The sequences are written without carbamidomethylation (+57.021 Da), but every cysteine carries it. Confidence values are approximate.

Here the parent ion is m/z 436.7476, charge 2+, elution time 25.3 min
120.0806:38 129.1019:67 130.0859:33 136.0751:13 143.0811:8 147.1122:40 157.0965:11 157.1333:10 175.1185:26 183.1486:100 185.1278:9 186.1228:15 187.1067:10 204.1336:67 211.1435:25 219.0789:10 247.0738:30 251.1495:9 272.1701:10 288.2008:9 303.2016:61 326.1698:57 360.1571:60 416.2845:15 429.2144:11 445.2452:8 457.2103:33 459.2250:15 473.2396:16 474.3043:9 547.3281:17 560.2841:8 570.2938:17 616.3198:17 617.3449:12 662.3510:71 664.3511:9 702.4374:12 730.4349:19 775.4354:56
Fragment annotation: y1-H2O at 129.1019, y1-NH3 at 130.0859, y1 at 147.1122, internal VG at 157.0965, a2 at 183.1486, y2-H2O at 186.1228, y2-NH3 at 187.1067, y2 at 204.1336, b2 at 211.1435, internal DM-CO at 219.0789, internal DM at 247.0738, y3 at 303.2016, b3 at 326.1698, internal LDM at 360.1571, y4 at 416.2845, a4 at 429.2144, b4 at 457.2103, internal DMIV at 459.2250, internal LDMI at 473.2396, y5 at 547.3281, b5 at 570.2938, y6 at 662.3510, y7 at 775.4354
Putative peptide: PLDMIVGK (99%)
Formula: C39H69N9O11S
Precursor error: -3.5 ppm
Matched intensity: 79%
Backbone bonds with an ion: 7 of 7
Source protein: Tubulin delta chain (TUBD1, Q9UJT1)
Residues the ladder does not order: none

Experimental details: The sample derives from Homo sapiens. Experimental condition: run type: fraction series; strain: HEK293; material: cells; dose: 1 mg peptide; fraction: 04. The digest was prepared with trypsin. Spectra were acquired by HCD fragmentation.